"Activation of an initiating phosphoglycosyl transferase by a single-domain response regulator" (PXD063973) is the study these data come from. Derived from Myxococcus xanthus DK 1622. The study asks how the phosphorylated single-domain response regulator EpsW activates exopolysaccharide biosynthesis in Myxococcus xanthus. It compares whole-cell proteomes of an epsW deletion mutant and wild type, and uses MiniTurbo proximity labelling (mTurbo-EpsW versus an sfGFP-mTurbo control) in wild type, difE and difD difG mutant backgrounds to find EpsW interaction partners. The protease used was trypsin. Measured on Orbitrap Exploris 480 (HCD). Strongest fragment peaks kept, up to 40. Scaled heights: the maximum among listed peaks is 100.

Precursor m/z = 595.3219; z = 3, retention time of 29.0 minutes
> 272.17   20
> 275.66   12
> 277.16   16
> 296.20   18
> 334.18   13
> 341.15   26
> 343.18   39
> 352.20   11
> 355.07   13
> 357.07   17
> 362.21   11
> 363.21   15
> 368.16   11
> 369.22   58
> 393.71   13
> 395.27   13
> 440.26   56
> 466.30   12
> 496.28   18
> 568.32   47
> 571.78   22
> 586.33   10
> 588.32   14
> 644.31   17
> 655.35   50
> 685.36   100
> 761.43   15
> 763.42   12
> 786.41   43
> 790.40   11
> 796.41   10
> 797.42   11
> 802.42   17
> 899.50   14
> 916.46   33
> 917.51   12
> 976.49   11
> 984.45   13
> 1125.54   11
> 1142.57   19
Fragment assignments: y5 (588.32); y6 +P (685.36); y6 2+ (343.18); y7 +T (786.41); y7 2+ (393.71); y8 +I (899.50); y6-H2O 2+ (334.18); b8-H2O (796.41)
Call: ELLSNSGLAITPADNLR
How sure: 90%
Also possible: none in contention
Elemental formula: C76H130N22O27
Calculated mass: 1782.9476 Da
Precursor error: -2.1 ppm
Matched intensity: 28%
Backbone bonds with an ion: 4 of 16
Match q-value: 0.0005
Protein: Succinate--CoA ligase [ADP-forming] subunit beta (sucC, Q1D6I9)
Protein's organism: Myxococcus xanthus
Looks chimeric with: YIGYFPENFSQAPPR, charge 3, m/z 595.96; its peaks: y2 (272.17); b2 (277.16); y3 (369.22); y4 (440.26); y5 (568.32); b5 (644.31); y6 (655.35); y7 (802.42); y8 (916.46); b8 (984.45); y10 (1142.57)